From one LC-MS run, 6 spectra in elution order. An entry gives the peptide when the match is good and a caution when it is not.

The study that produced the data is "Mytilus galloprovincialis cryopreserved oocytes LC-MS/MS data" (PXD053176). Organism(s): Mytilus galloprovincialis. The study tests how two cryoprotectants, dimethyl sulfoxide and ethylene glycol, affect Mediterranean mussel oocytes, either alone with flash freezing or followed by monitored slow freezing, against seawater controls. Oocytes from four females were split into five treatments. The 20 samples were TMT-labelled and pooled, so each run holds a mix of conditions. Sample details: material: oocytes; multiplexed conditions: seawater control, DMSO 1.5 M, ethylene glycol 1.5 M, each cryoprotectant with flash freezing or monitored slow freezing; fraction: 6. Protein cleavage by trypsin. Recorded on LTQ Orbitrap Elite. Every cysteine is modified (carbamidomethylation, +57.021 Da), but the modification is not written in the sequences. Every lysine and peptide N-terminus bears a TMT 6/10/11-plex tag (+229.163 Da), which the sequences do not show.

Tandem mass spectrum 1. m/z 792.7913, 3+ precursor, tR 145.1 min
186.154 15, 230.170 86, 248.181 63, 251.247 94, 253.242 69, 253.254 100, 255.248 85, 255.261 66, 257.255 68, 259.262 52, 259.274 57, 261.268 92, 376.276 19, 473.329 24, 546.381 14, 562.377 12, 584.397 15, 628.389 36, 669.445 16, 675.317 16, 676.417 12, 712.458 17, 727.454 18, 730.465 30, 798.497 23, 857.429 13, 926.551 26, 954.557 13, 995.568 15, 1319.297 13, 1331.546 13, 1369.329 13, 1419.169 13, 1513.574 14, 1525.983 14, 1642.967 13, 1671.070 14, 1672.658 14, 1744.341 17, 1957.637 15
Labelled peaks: intact tag (230.170), y1 (376.276), y3 (562.377), b4 (628.389), y4 (676.417), b5 (727.454), b6 (798.497), b8 (926.551), b9-H2O (995.568)
Possible identities:
1. GLVEVAGASINPYTVNSVK | 90%
Precursor mass error: +2.3 ppm
Order taken from the database: G1-E4, G7-A8, S9-V15, S17-V18

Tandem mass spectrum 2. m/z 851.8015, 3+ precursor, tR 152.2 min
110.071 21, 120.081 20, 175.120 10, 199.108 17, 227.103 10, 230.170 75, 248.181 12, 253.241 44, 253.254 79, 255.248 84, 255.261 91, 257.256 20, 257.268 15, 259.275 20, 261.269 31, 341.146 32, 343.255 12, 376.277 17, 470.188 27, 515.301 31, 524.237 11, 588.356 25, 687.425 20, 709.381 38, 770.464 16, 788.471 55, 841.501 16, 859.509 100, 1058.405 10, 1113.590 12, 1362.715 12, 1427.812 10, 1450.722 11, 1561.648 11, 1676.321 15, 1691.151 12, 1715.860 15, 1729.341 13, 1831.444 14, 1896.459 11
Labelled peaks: imm(H) (110.071), imm(F) (120.081), y1 (175.120), intact tag (230.170), b3 (515.301), b5 (709.381), y10 (1113.590)
Possible identities:
1. AVDHGLLGLSFTNTSPLEVPTR | 60%

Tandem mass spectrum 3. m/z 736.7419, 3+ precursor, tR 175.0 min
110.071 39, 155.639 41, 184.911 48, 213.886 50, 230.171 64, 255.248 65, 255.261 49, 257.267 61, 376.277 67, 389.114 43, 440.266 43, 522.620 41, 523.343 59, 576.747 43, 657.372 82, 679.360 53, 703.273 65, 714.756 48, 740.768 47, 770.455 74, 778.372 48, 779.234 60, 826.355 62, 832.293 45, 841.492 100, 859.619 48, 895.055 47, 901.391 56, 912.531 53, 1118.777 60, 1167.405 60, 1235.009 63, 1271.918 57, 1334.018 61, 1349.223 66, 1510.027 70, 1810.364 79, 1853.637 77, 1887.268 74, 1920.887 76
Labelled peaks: intact tag (230.171), y1 (376.277), y2 (523.343), b4 (657.372), b5 (770.455), b6 (841.492), b7 (912.531)
Possible identities:
1. NALELAALATEACQFK | 90%
Precursor mass error: +0.6 ppm
Order taken from the database: N1-E4, L8-Q14

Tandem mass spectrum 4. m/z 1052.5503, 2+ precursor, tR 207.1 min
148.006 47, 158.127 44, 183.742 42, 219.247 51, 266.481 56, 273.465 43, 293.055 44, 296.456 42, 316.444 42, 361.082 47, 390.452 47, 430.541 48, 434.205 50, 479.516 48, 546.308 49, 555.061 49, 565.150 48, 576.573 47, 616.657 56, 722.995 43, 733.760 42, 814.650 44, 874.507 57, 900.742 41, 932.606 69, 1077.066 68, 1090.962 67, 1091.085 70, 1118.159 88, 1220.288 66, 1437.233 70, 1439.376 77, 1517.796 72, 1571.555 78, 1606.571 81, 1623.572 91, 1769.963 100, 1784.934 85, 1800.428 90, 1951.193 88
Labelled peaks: -
Possible identities: none found

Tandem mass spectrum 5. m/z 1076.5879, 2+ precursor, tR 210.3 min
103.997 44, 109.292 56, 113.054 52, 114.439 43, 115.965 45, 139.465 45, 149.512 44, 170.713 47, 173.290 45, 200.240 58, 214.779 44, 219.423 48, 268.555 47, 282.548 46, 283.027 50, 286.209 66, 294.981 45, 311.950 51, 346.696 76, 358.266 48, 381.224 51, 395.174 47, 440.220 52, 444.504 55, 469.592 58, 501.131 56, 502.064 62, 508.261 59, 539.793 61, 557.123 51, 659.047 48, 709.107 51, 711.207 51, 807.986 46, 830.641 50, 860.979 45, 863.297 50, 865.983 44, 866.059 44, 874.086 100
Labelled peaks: -
Possible identities: no confident match

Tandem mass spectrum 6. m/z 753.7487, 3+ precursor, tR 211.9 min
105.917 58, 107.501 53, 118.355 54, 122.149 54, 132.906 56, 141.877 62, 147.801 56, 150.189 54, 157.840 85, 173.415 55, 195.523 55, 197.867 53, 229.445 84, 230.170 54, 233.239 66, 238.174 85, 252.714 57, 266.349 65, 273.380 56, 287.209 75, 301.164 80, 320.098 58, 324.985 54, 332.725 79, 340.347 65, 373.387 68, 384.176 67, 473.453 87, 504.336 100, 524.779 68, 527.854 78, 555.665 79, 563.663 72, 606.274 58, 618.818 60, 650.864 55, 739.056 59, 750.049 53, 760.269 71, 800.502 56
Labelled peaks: -
Possible identities: no reliable match